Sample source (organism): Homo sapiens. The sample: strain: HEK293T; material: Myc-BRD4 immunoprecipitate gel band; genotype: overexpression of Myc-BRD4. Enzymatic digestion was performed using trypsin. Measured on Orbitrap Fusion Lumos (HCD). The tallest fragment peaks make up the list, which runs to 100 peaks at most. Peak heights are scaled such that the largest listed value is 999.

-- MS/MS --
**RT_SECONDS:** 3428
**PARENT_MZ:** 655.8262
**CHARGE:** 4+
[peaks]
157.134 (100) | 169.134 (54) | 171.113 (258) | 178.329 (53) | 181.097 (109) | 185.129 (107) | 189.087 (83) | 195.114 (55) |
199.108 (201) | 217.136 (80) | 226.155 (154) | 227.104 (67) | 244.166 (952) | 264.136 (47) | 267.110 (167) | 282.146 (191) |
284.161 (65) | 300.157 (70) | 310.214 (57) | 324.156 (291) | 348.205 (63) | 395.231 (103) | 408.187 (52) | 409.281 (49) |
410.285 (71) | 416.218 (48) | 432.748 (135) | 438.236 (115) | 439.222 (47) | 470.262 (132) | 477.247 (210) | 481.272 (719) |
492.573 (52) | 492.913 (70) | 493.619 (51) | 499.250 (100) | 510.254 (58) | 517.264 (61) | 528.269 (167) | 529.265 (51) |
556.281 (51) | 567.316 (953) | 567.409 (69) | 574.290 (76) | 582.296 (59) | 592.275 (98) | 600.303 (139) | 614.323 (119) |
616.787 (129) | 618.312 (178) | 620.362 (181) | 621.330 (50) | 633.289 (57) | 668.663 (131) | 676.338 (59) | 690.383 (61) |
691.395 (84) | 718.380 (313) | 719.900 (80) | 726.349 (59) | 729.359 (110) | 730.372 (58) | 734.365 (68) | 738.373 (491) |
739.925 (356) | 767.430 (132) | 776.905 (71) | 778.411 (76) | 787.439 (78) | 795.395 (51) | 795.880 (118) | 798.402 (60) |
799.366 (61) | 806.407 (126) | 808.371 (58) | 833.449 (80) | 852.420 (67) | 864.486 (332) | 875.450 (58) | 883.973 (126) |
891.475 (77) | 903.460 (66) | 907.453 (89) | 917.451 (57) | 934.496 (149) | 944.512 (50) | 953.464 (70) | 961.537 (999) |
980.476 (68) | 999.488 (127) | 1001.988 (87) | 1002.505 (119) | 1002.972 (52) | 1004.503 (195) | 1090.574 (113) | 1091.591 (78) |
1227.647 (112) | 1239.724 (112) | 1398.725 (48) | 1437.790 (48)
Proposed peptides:
1. KADTTTPTTIDPIHEPPSLPPEPK, carrying a calcium ion in place of two protons (+37.947 Da) at an undetermined site [0.90]
Protein: Bromodomain-containing protein 4 (BRD4, O60885); Location: 291-314
Explained peaks: 171.11 [int(TP-CO)]; 181.10 [int(TP-H2O)]; 195.11 [int(PP)]; 199.11 [int(TP)]; 226.16 [y2-H2O]; 227.10 [int(EP)]; 244.17 [y2]; 264.14 [int(PPS-H2O)]; 267.11 [int(HE)]; 282.15 [int(PPS)]; 284.16 [y5 2+]; 300.16 [int(TTP)]; 324.16 [int(EPP)]; 348.21 [int(PIH)]; 395.23 [int(PPSL)]; 416.22 [b4]; 432.75 [y8 2+]; 470.26 [y4]; 477.25 [int(PIHE)]; 481.27 [y9 2+]; 499.25 [b5-H2O]; 517.26 [b5]; 567.32 [y5]; 600.30 [b6-H2O]; 614.32 [y11 2+]; 618.31 [b6]; 621.33 [int(PSLPPE)]; 767.43 [y7]; 795.88 [y14 2+]; 798.40 [b8-H2O]; 852.42 [y15 2+]; 864.49 [y8]; 917.45 [b9]; 944.51 [y9-NH3]; 953.46 [y17 2+]; 961.54 [y9]; 1001.99 [y18 2+]; 1090.57 [y10]; 1227.65 [y11]; 1437.79 [y13]